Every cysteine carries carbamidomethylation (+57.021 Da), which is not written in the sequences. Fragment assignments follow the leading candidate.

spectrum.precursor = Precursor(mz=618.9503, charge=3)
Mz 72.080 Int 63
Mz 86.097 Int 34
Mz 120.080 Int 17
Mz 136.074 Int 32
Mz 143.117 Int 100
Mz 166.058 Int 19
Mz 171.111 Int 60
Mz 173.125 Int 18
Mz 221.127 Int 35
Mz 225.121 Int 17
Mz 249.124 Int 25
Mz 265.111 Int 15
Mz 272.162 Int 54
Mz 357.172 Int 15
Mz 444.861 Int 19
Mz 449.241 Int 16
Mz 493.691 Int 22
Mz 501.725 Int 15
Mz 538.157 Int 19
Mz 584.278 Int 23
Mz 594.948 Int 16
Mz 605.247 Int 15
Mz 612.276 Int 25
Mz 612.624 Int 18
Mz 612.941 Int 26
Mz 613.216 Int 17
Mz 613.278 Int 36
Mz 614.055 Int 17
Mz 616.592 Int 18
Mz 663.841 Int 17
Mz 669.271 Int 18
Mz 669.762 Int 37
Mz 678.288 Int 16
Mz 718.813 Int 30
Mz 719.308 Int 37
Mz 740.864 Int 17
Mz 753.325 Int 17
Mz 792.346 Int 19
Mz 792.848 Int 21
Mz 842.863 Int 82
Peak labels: [(72.08, "imm. V"), (120.08, "imm. F"), (136.07, "imm. Y"), (143.12, "a2"), (171.11, "b2"), (221.13, "internal TF-CO"), (249.12, "internal TF"), (272.16, "b3"), (449.24, "internal TFVT"), (612.94, "precursor-H2O 3+"), (613.28, "precursor-NH3 3+"), (669.27, "y10 2+"), (718.81, "y11 2+"), (719.31, "y11 2+ 13C"), (792.35, "y12 2+"), (792.85, "y12 2+ 13C"), (842.86, "y13 2+")]
Candidate: AVTFVTYSHEDDEWR, 90%
PTMs: none
Mass error: +3.8 ppm
Matched intensity: 60%
Bonds covered: 4 of 14
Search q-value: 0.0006
Source protein: Flavin-nucleotide-binding protein (HFX_2536, I3R7K7)
Taxon: Haloferax mediterranei
Precursor neutral mass: 1853.829 Da

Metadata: The sample analysed here came from Haloferax mediterranei ATCC 33500. Membrane pellet solubilised with Triton X-100, enriched by DEAE-Sepharose then Q-Sepharose; TCA precipitation, reduction, alkylation, trypsin in-solution digestion, C18 desalting; Agilent 1290 LC with AdvanceBio peptide mapping column, 6550 QTOF, positive ESI, Auto MS/MS top 20. Sample details: strain: R-4 (ATCC 33500); material: membrane fraction (detergent micelles); genotype: wild type; treatment: anaerobic with 50 mM nitrate (denitrifying); time: 6 days anaerobic incubation; medium: 20% salt water with 0.5% yeast extract; extract: Triton X-100 solubilised membrane proteins; method: reversed-phase peptide LC, positive ESI QTOF, Auto MS/MS. Cleavage enzyme: trypsin. Which fragmentation method? CID.